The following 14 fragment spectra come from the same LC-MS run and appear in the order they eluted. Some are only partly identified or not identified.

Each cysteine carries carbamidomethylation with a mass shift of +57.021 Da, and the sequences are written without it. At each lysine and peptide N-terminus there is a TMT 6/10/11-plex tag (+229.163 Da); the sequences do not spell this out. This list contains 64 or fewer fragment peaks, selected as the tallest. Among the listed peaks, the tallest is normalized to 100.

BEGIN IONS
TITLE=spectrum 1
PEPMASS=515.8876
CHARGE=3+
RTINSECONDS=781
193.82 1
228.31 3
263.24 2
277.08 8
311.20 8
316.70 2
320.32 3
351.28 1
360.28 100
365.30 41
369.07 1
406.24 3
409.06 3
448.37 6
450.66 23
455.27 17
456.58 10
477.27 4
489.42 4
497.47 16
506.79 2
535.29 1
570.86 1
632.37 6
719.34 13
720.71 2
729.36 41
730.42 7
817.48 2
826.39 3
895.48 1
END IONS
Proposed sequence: RS(ph)PS(ph)PPEACR [0.99]
Chemical formula: C54[13C]4H99N18[15N]O24P2S; Order not fixed by the main ion series: R1-S4, P6-E7, A8-R10
Annotation:
406.24: y(3)
316.70: y(5) 2+
729.36: y(6)
365.30: y(6) 2+
895.48: y(8)-H3PO4
448.37: y(8)-H3PO4 2+
455.27: b(2)-H3PO4
228.31: b(2)-H3PO4 2+
719.34: b(4)-H3PO4
360.28: b(4)-H3PO4 2+
497.47: y(8) 2+ or b(6)-H2O 2+
730.42: y(6) 13C

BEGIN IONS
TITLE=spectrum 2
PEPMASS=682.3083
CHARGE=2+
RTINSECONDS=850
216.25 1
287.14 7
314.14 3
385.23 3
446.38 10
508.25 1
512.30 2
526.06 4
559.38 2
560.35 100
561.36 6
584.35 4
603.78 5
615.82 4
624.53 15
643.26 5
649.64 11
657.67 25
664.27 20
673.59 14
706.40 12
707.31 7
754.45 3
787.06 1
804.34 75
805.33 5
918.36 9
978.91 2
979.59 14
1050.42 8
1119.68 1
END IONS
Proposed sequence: SENPPPQAS(ph)Q [0.99]
Chemical formula: C51[13C]4H88N14[15N]O23P; Order not fixed by the main ion series: S1-E2, P6-Q7, S9-Q10
Annotation:
314.14: y(2)
385.23: y(3)
804.34: y(7)
918.36: y(8)
446.38: b(2)
560.35: b(3)
754.45: b(5)
979.59: b(7)
216.25: y(2)-H3PO4
287.14: y(3)-H3PO4
512.30: y(5)-H3PO4
706.40: y(7)-H3PO4
1119.68: b(9)-H3PO4
673.59: p-H2O 2+
561.36: b(3) 13C
805.33: y(7) 13C

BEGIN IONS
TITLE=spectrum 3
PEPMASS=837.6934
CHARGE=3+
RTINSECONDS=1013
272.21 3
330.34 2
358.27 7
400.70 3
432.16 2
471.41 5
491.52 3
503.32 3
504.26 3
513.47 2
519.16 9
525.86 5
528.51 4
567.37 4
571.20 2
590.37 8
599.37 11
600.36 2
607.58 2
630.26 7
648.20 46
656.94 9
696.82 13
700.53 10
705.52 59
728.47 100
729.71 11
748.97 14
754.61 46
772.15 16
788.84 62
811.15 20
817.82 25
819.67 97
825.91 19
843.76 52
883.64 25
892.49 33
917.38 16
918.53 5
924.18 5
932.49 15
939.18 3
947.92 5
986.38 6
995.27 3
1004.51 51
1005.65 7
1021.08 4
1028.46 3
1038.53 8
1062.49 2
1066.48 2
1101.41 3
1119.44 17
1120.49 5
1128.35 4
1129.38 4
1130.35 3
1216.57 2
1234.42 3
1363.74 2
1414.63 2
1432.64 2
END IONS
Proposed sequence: QLGAEPRS(ph)EDDSPGDESCPR [0.99]
Chemical formula: C94[13C]4H157N29[15N]O43PS; Order not fixed by the main ion series: S8-E9, P13-D15, P19-R20
Annotation:
272.21: y(2)
432.16: y(3)
519.16: y(4)
648.20: y(5)
917.38: y(8)
1004.51: y(9)
1119.44: y(10)
1234.42: y(11)
843.76: y(14) 2+
892.49: y(15) 2+
1021.08: y(18) 2+
358.27: b(1)
471.41: b(2)
528.51: b(3)
599.37: b(4)
728.47: b(5)
491.52: b(7) 2+
696.82: b(10) 2+
754.61: b(11) 2+
932.49: b(15) 2+
630.26: y(5)-H2O
986.38: y(9)-H2O
1101.41: y(10)-H2O
1432.64: y(13)-H3PO4
1028.46: y(19)-H3PO4 2+
525.86: b(8)-H3PO4 2+
590.37: b(9)-H3PO4 2+
705.52: b(11)-H3PO4 2+
748.97: b(12)-H3PO4 2+
788.84: b(12)-H2O 2+
825.91: b(14)-H3PO4 2+
700.53: a(5)
883.64: b(15)-H3PO4 2+ or y(15)-H2O 2+
600.36: b(4) 13C
918.53: y(8) 13C
1005.65: y(9) 13C

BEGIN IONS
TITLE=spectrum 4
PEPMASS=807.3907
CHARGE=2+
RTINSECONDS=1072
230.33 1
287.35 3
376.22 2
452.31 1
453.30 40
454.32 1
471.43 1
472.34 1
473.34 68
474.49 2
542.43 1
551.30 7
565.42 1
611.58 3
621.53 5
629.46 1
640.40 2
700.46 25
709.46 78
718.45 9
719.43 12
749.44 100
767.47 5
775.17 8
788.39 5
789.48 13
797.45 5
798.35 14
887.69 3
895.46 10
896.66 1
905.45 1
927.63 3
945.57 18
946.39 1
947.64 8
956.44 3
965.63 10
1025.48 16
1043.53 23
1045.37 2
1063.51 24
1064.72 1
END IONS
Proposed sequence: GPS(ph)PAPASS(ph)PK [0.98]
Chemical formula: C59[13C]8H112N14[15N]2O25P2; Order not fixed by the main ion series: P2-S3, P4-A5, P6-S8
Annotation:
376.22: y(1)
473.34: y(2)
640.40: y(3)
895.46: y(6)
1063.51: y(8)
287.35: b(1)
551.30: b(3)
719.43: b(5)
542.43: y(3)-H3PO4
629.46: y(4)-H3PO4
700.46: y(5)-H3PO4
797.45: y(6)-H3PO4
965.63: y(8)-H3PO4
453.30: b(3)-H3PO4
621.53: b(5)-H3PO4
718.45: b(6)-H3PO4
789.48: b(7)-H3PO4
956.44: b(8)-H2O
1043.53: b(9)-H3PO4
788.39: a(6)
454.32: b(3)-H3PO4 13C
474.49: y(2) 13C
896.66: y(6) 13C

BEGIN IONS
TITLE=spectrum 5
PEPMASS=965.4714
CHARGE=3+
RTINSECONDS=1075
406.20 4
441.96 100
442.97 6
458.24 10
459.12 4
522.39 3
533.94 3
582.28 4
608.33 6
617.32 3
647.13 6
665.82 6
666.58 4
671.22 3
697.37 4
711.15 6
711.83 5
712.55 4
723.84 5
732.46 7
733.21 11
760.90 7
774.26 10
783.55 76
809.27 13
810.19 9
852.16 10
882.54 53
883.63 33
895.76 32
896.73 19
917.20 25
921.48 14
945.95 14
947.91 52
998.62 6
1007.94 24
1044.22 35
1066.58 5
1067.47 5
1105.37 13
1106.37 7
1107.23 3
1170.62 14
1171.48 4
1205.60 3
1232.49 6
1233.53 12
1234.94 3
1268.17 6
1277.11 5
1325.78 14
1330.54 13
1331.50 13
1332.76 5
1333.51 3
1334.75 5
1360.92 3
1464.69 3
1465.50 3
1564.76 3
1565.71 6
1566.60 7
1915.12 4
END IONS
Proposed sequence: VRGGAPDPSPGATATPGAPAQPSS(ph)PDAR [0.85]; else VRGGAPDPSPGATATPGAPAQPS(ph)SPDAR [0.10]
Positional isomers that this scan does not fully resolve.
Chemical formula: C116[13C]4H194N36[15N]O44P; Order not fixed by the main ion series: V1-R2, G3-D7, P8-S9, P10-A14, G17-A18, P19-Q21, P22-S24, P25-R28
Annotation, taking the likeliest candidate:
458.24: y(4)
809.27: y(7)
1105.37: y(10)
1233.53: y(12)
1330.54: y(13)
665.82: y(13) 2+
1205.60: y(26) 2+
882.54: b(7)
441.96: b(7) 2+
1066.58: b(9)
533.94: b(9) 2+
732.46: b(14) 2+
1564.76: b(15)
895.76: b(18) 2+
1232.49: y(13)-H3PO4
774.26: b(15)-H2O 2+ or b(15)-NH3 2+
459.12: y(4) 13C
883.63: b(7) 13C
1106.37: y(10) 13C
1331.50: y(13) 13C

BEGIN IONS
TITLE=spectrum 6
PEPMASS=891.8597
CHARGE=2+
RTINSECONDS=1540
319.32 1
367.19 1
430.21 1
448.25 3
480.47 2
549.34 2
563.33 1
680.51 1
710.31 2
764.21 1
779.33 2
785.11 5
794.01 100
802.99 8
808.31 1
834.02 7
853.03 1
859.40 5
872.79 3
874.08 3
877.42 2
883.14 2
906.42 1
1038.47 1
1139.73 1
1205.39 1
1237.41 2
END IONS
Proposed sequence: HLS(ph)MQS(ph)FDESGR [0.90]
Chemical formula: C65[13C]4H110N19[15N]O29P2S; Order not fixed by the main ion series: H1-L2, S3-D8, E9-R12
Annotation:
448.25: y(4)
480.47: b(2)
779.33: y(7)-H3PO4
859.40: y(7)-H2O
1038.47: y(9)-H3PO4
1205.39: y(10)-H3PO4
549.34: b(3)-H3PO4
680.51: b(4)-H3PO4
1237.41: b(8)-H3PO4

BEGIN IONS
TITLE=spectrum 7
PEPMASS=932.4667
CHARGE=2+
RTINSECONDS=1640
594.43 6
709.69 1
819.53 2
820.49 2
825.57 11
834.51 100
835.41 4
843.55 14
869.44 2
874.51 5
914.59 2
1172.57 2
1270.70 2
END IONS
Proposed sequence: SS(ph)S(ph)FKDFAK [0.30]; else S(ph)SS(ph)FKDFAK [0.30]; else S(ph)S(ph)SFKDFAK [0.30]
Positional isomers that this scan does not fully resolve.
Annotation, taking the likeliest candidate:
594.43: y(3)
1270.70: b(6)
1172.57: b(6)-H3PO4

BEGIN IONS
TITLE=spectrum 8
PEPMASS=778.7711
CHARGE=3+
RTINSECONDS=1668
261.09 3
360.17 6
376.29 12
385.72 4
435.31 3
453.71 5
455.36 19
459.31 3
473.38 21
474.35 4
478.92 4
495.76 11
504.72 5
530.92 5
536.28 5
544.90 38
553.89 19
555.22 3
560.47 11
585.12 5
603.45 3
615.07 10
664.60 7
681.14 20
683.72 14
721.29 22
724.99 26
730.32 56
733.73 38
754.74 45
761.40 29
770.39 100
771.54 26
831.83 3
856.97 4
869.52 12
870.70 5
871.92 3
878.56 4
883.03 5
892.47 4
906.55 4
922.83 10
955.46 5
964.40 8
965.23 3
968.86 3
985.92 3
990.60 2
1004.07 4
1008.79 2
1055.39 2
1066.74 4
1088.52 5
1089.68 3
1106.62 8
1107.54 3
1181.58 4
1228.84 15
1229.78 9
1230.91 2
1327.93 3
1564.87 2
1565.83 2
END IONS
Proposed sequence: RS(ph)PQQTVPYVVPLSPK [0.98]
Chemical formula: C98[13C]8H175N24[15N]2O30P; Order not fixed by the main ion series: R1-Q5, P8-Y9, P12-L13
Annotation:
376.29: y(1)
473.38: y(2)
560.47: y(3)
770.39: y(5)
385.72: y(5) 2+
869.52: y(6)
435.31: y(6) 2+
1228.84: y(9)
615.07: y(9) 2+
1327.93: y(10)
664.60: y(10) 2+
906.55: b(5)
453.71: b(5) 2+
1106.62: b(7)
683.72: b(9) 2+
733.73: b(10) 2+
1564.87: b(11)
536.28: b(2)-NH3
761.40: b(4)-NH3
990.60: b(6)-NH3
1088.52: b(7)-H2O
544.90: b(7)-H2O 2+
922.83: b(14)-H2O 2+ or b(14)-NH3 2+
474.35: y(2) 13C
771.54: y(5) 13C
870.70: y(6) 13C
1089.68: b(7)-H2O 13C
1107.54: b(7) 13C
1229.78: y(9) 13C
1565.83: b(11) 13C

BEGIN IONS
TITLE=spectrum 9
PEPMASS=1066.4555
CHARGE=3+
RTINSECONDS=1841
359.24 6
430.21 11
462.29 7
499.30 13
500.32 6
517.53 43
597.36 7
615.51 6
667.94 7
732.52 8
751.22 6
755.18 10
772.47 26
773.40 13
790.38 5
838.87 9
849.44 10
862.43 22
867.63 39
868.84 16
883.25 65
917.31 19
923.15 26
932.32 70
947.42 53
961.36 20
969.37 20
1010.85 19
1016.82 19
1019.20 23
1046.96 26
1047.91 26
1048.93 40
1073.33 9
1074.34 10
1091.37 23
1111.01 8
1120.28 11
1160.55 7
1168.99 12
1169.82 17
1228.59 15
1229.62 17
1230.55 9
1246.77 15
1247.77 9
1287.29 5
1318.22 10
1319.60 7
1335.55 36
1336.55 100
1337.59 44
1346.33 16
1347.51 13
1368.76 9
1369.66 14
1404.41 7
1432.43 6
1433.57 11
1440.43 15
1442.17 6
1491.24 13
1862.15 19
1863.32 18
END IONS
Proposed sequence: EAS(ph)PGPVGSPDEEDGEPDYVNGEVAATEA [0.75]; else EASPGPVGS(ph)PDEEDGEPDYVNGEVAATEA [0.15]
Positional isomers that this scan does not fully resolve.
Annotation, taking the likeliest candidate:
462.29: y(5)
1335.55: y(13)
359.24: b(1)
430.21: b(2)
597.36: b(3)
751.22: b(5)
947.42: b(7)
1091.37: b(9)
1432.43: b(12)
838.87: b(14) 2+
867.63: b(15) 2+
932.32: b(16) 2+
1168.99: b(20) 2+
1368.76: b(24) 2+
499.30: b(3)-H3PO4
849.44: b(7)-H3PO4
1073.33: b(9)-H2O
667.94: b(12)-H3PO4 2+
732.52: b(13)-H3PO4 2+
883.25: b(16)-H3PO4 2+
1120.28: b(20)-H3PO4 2+

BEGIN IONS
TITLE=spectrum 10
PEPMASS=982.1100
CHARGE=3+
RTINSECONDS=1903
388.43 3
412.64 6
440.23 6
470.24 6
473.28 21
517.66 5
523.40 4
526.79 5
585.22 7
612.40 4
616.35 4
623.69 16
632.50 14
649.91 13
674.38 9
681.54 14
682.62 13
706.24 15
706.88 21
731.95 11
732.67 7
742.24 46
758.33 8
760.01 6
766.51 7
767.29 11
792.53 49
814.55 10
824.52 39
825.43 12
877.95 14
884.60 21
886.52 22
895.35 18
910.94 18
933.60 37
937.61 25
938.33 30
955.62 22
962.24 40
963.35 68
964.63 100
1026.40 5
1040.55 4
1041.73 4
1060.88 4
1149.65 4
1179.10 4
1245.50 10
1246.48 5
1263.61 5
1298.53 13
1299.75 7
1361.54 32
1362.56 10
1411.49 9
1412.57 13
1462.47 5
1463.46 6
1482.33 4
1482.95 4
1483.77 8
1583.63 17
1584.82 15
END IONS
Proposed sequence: SASSYSDIEEIATPDS(ph)SAPSS(ph)PK [0.65]; else SASSYSDIEEIATPDSS(ph)APSS(ph)PK [0.15]; else SASSYSDIEEIATPDS(ph)SAPS(ph)SPK [0.10]
Positional isomers that this scan does not fully resolve.
Annotation, taking the likeliest candidate:
473.28: y(2)
824.52: y(5)
412.64: y(5) 2+
895.35: y(6)
1149.65: y(8)
1361.54: y(10)
681.54: y(10) 2+
1462.47: y(11)
731.95: y(11) 2+
767.29: y(12) 2+
388.43: b(2)
1040.55: b(8)
1298.53: b(10)
649.91: b(10) 2+
1411.49: b(11)
706.24: b(11) 2+
742.24: b(12) 2+
1583.63: b(13)
792.53: b(13) 2+
884.60: y(7)-H3PO4
1263.61: y(10)-H3PO4
758.33: y(12)-H2O 2+
825.43: y(5) 13C
1362.56: y(10) 13C
1584.82: b(13) 13C

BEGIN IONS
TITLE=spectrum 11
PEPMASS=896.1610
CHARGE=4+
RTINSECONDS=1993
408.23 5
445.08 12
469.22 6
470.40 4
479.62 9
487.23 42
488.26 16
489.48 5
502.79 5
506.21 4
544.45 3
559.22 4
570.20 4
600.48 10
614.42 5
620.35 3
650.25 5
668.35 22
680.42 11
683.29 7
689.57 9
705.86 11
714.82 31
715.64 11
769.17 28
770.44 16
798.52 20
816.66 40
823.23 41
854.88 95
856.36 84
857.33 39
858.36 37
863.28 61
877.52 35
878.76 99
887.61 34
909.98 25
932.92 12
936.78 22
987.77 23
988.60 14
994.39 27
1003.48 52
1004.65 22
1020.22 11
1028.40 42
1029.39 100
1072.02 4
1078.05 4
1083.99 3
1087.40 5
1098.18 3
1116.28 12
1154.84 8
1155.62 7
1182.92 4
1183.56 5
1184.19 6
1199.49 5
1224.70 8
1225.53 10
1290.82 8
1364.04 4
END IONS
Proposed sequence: TVAISDAAQLPHDYCTT(ph)PGGTLFSTT(ph)PGGTR [0.60]; else TVAISDAAQLPHDY(ph)CTTPGGTLFSTT(ph)PGGTR [0.15]; else TVAISDAAQLPHDYCT(ph)TPGGTLFSTT(ph)PGGTR [0.15]
Positional isomers that this scan does not fully resolve.
Annotation, taking the likeliest candidate:
487.23: y(5)
668.35: y(6)
769.17: y(7)
856.36: y(8)
1003.48: y(9)
714.82: y(14) 2+
614.42: b(4)
816.66: b(6)
887.61: b(7)
936.78: b(15) 2+
1154.84: b(19) 2+
469.22: y(5)-H2O
570.20: y(6)-H3PO4
650.25: y(6)-H2O
798.52: b(6)-H2O
1224.70: b(21)-H2O 2+
600.48: b(10) 2+ or y(11)-H2O 2+
488.26: y(5) 13C
857.33: y(8) 13C
1004.65: y(9) 13C

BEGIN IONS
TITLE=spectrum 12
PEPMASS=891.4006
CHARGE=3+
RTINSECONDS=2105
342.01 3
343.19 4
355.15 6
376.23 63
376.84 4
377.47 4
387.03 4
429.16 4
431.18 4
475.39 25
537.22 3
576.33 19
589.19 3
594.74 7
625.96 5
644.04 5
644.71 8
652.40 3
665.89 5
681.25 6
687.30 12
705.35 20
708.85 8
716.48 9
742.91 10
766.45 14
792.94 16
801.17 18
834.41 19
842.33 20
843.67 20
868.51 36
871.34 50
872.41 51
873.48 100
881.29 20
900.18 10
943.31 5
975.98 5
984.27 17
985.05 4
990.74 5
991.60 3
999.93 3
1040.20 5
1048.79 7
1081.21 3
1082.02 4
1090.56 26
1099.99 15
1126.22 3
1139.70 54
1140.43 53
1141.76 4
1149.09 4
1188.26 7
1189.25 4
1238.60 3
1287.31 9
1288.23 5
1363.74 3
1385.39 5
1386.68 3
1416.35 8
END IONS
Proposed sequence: DS(ph)SSQENMVEDCLYETVK [0.35]; else DSSS(ph)QENMVEDCLYETVK [0.30]; else DSS(ph)SQENMVEDCLYETVK [0.30]
Positional isomers that this scan does not fully resolve.
Annotation, taking the likeliest candidate:
376.23: y(1)
475.39: y(2)
576.33: y(3)
705.35: y(4)
868.51: y(5)
742.91: y(10) 2+
943.31: b(6)
1188.26: b(8)
708.85: b(10) 2+
766.45: b(11) 2+
984.27: b(14) 2+
1048.79: b(15) 2+
1149.09: b(17) 2+
687.30: y(4)-H2O
1238.60: y(8)-H2O
999.93: b(15)-H3PO4 2+
1140.43: b(17)-H2O 2+
1090.56: b(16)-H2O 2+ or b(8)-H3PO4
1189.25: b(8) 13C

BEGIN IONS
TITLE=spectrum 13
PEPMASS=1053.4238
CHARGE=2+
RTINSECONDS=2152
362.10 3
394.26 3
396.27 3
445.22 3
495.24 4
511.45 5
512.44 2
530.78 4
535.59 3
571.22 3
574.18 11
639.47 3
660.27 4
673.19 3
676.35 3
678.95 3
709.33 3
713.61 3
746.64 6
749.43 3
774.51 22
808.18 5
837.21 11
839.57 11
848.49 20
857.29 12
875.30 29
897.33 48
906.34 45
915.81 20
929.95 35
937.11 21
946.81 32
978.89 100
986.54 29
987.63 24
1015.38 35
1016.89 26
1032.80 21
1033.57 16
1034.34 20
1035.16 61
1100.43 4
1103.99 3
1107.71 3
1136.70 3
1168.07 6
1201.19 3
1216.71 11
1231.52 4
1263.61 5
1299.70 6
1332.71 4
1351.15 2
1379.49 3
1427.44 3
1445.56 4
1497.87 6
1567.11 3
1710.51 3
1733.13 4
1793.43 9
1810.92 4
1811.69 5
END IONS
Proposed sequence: SQESLTS(ph)QES(ph)EDTYL [0.90]
Chemical formula: C78[13C]4H131N18[15N]O41P2; Order not fixed by the main ion series: S1-Q2, S7-E9, S10-E11, T13-L15
Annotation:
396.27: y(3)
511.45: y(4)
1231.52: y(9)
1445.56: y(11)
445.22: b(2)
574.18: b(3)
774.51: b(5)
875.30: b(6)
1299.70: b(9)
1710.51: b(12)
709.33: y(6)-H3PO4
1427.44: y(11)-H2O
857.29: b(6)-H2O

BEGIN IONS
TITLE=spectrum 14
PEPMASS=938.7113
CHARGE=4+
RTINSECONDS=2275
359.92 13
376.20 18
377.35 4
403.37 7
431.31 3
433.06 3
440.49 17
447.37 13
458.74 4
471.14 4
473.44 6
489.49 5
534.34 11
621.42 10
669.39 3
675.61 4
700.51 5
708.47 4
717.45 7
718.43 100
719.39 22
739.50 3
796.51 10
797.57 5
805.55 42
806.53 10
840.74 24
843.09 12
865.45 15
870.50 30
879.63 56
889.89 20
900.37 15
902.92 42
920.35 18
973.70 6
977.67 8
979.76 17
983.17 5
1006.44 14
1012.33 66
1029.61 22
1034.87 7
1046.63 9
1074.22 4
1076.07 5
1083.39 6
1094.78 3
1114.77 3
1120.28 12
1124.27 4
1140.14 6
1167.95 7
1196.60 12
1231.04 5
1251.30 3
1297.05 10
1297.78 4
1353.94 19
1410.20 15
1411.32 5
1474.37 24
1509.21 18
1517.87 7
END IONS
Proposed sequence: HSVTAAT(ph)PPPS(ph)PTSGESGDLLSNLLQSPSSAK [0.55]; else HSVTAATPPPS(ph)PTS(ph)GESGDLLSNLLQSPSSAK [0.05]; else HSVTAATPPPS(ph)PTSGES(ph)GDLLSNLLQSPSSAK [0.05]; else HS(ph)VTAATPPPS(ph)PTSGESGDLLSNLLQSPSSAK [0.05]
Positional isomers that this scan does not fully resolve.
Annotation, taking the likeliest candidate:
376.20: y(1)
447.37: y(2)
534.34: y(3)
621.42: y(4)
718.43: y(5)
359.92: y(5) 2+
805.55: y(6)
403.37: y(6) 2+
1046.63: y(8)
796.51: b(6)
889.89: b(15) 2+
1083.39: b(19) 2+
1140.14: b(20) 2+
1196.60: b(21) 2+
1297.05: b(23) 2+
1353.94: b(24) 2+
1410.20: b(25) 2+
1474.37: b(26) 2+
700.51: y(5)-H2O
1029.61: y(8)-NH3
879.63: b(7)-H3PO4
440.49: b(7)-H3PO4 2+
669.39: b(11)-H3PO4 2+
840.74: b(15)-H3PO4 2+
1034.87: b(19)-H3PO4 2+
1231.04: b(22)-H2O 2+
377.35: y(1) 13C
719.39: y(5) 13C
797.57: b(6) 13C
806.53: y(6) 13C

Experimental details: Biological source: Homo sapiens. The study asks which protein expression and phosphorylation changes follow microtubule depolymerization by vincristine in G1-phase primary acute lymphoblastic leukemia cells. Elutriated G1 cells were treated with vehicle or vincristine for 12 h, with or without palbociclib pretreatment to block death induction, in biological triplicate and measured by TMT-multiplexed phosphoproteomics and total proteomics. RIPA lysis, FASP trypsin/LysC digestion, TMT10-plex labelling, TiO2 and Fe-NTA phosphopeptide enrichment, basic pH RP fractionation into 18 super-fractions, nanoLC C18, Orbitrap Fusion Lumos SPS-MS3. Conditions of this sample: strain: ALL-5 primary acute lymphoblastic leukemia cells; material: cells (G1 phase, elutriated); health: acute lymphoblastic leukemia; medium: Iscove's Modified Dulbecco's Medium with supplements; extract: phosphopeptide enriched (TiO2 and Fe-NTA). Proteolysis was carried out with trypsin. Instrument of acquisition: Orbitrap Fusion Lumos. Low-resolution MS/MS; allow 0.5 m/z on fragment masses.